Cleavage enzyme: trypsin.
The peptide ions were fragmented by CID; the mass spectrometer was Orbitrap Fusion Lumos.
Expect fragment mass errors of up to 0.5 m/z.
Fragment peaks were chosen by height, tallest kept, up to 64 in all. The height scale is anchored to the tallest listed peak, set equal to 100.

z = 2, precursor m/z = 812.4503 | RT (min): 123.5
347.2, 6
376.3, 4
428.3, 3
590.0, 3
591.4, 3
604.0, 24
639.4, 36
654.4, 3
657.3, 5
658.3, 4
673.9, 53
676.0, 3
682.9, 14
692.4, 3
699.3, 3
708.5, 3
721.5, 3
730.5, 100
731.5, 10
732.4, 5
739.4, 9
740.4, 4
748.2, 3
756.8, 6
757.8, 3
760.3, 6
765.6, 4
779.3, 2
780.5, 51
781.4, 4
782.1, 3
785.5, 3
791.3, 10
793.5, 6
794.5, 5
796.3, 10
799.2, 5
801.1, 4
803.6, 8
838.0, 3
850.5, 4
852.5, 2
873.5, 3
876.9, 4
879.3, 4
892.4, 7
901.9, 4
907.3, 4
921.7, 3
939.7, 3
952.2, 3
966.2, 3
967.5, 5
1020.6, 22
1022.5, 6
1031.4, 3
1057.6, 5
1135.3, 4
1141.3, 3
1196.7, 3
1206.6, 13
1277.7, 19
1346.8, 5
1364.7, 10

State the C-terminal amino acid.
Q, glutamine.

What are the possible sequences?
(tmt)-VVYTSLQWASLQ
Confidence: high, 99%

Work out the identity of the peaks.
347.2 → y3
428.3 → b2
591.4 → b3
692.4 → b4
779.3 → b5
803.6 → parent-H2O^2+
892.4 → b6
1020.6 → b7
1196.7 → y10
1206.6 → b8
1277.7 → b9
1346.8 → b10-H2O
1364.7 → b10

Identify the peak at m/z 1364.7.
At m/z 1364.7 the ion is b10, which denotes the first 10 residues (VVYTSLQWAS), charge 1+.